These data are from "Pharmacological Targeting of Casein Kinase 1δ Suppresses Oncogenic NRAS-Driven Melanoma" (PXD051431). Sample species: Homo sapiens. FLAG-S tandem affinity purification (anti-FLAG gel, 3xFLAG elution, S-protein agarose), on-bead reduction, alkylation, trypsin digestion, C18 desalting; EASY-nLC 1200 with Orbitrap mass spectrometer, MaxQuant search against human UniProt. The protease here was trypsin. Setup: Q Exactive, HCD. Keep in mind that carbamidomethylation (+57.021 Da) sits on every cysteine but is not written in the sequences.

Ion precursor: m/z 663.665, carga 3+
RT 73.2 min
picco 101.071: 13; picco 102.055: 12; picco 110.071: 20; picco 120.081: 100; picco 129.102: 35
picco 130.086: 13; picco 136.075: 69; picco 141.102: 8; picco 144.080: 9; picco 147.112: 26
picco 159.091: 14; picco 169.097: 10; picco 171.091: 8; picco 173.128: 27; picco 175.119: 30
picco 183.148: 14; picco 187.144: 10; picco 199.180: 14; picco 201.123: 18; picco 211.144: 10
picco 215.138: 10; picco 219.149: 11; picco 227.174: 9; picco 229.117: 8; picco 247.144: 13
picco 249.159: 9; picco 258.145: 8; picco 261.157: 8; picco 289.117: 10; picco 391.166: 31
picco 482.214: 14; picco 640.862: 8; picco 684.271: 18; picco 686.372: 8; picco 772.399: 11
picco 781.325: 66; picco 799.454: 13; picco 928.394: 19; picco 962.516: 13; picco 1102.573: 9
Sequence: ITKDEVLYVFPSDFCR
How sure: confident
Competing matches: none close
Modified residues: only the fixed ones
Molecular formula: C91H137N21O27S
Backbone bonds with an ion: 9 of 15
Species: Homo sapiens
Precursor neutral mass: 1987.973 Da
Termini: one end was not made by the enzyme
Peaks accounted for: 102.055 = immonium E, 120.081 = immonium F, 136.075 = immonium Y, 175.119 = y1, 187.144 = a2, 201.123 = int. EV-CO, 215.138 = b2, 219.149 = int. VF-CO, 229.117 = int. EV, 247.144 = int. VF, 391.166 = y6(2+), 482.214 = y3, 684.271 = y5, 686.372 = b6, 781.325 = y6, 799.454 = b7, 928.394 = y7, 962.516 = b8